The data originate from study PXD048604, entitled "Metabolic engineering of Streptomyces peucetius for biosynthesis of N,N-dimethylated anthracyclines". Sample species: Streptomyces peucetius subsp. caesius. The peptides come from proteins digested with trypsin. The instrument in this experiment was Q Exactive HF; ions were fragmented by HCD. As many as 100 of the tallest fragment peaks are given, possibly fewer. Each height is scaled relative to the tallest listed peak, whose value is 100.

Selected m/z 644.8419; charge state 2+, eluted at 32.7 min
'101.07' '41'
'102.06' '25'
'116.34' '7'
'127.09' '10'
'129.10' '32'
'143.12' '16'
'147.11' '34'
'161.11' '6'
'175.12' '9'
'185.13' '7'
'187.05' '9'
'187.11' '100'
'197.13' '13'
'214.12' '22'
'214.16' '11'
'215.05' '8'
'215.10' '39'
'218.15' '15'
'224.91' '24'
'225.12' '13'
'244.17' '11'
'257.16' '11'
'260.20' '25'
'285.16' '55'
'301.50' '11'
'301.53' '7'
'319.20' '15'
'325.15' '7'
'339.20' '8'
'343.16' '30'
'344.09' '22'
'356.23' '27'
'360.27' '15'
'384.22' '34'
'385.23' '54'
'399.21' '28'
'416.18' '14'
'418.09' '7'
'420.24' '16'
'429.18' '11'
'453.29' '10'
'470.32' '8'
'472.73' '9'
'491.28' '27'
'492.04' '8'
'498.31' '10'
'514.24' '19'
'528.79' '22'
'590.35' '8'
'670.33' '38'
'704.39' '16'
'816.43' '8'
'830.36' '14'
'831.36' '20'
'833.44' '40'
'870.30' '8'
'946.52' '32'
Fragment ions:
y_1 +K 147.11
y_2 +A 218.15
y_3 +T 319.20
y_4 +T 420.24
y_5 +A 491.28
y_6 +V 590.35
y_7 +N 704.39
y_8 +E 833.44
y_9 +I 946.52
b_2 +DV 215.10
b_3 +Q 343.16
y_1-18 129.10
y_10-18(2+) 528.79
b_3-18 325.15
a_2 187.11
internal-NVA 285.16
imm(Q) 101.07
imm(E) 102.06
Potential peptides:
1) DVQIENVATTAK	99%
Modifications: none
Molecular formula: C54H93N15O21
Precursor mass error: +1.7 ppm
Share of listed intensity explained: 48%
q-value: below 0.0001
Source protein: 3-phosphoshikimate 1-carboxyvinyltransferase (aroA, A0ABY6IEF2)
Protein positions: 427-438
Measured neutral mass: 1287.669 Da
Order not shown by the fragments: D1-V2